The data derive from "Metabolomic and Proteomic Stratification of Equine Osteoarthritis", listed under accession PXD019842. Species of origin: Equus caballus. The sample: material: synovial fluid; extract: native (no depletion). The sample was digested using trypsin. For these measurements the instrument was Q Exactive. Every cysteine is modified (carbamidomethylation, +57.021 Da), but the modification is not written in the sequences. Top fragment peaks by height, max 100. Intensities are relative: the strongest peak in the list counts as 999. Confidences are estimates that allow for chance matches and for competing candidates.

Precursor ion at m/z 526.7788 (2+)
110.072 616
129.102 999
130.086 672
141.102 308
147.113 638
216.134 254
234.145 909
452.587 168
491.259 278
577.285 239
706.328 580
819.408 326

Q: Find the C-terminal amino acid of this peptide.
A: Lysine (K).

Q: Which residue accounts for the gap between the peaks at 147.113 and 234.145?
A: The observed gap, 87.032, agrees with the residue mass of serine (S), 87.032.

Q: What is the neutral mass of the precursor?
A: The value is 1051.543 Da, the product of (m/z − 1.00728) and 2.

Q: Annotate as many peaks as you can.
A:
147.113  y1 +K
234.145  y2 +S
491.259  y8 2+
577.285  b5
706.328  b6 +E
819.408  b7 +L
129.102  y1-H2O
130.086  y1-NH3
216.134  y2-H2O
141.102  a2
110.072  imm H

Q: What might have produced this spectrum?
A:
#1 APHRDELSK, probability 99%

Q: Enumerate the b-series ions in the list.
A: b5, b6 and b7.

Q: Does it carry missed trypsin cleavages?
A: The missed-cleavage count is 1, with no cut after R4.